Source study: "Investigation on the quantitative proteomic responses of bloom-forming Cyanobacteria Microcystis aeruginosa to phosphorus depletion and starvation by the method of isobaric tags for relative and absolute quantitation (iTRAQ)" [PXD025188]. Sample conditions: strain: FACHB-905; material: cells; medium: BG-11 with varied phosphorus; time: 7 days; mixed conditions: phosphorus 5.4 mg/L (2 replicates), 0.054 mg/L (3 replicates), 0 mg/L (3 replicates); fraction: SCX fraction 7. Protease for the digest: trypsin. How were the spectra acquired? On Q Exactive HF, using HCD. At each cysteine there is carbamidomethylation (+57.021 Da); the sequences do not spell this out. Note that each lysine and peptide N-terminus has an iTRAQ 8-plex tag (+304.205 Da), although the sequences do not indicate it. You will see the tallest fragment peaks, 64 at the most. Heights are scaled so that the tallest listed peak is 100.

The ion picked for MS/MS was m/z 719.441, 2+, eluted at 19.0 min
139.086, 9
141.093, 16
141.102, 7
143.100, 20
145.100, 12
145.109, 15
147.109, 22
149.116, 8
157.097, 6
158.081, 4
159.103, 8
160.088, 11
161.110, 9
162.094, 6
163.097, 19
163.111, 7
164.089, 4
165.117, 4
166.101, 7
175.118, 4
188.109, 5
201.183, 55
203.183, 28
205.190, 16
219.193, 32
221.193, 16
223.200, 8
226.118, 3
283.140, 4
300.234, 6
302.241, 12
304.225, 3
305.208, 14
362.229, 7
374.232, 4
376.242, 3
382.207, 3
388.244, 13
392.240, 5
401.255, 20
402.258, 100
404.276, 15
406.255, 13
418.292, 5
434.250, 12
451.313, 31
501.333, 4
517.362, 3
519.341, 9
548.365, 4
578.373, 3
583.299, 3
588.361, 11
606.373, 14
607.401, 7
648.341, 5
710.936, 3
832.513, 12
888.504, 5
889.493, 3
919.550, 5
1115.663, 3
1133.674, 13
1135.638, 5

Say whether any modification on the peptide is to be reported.
No.

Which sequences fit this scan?
TLSPQGVK [almost certain, 99%]

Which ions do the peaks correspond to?
* 305.208 = intact tag
* 406.255 = b1
* 451.313 = y1
* 501.333 = b2-H2O
* 519.341 = b2
* 578.373 = a3
* 588.361 = b3-H2O
* 606.373 = b3
* 607.401 = y3
* 710.936 = p-NH3++
* 832.513 = y5
* 888.504 = b6
* 919.550 = y6

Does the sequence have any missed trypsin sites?
It has none.

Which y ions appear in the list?
y1, y3, y5 and y6.

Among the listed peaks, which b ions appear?
b1, b2, b3 and b6.

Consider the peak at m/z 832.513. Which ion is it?
m/z 832.513 is identified as y5, representing the last 5 residues (PQGVK), charge 1+.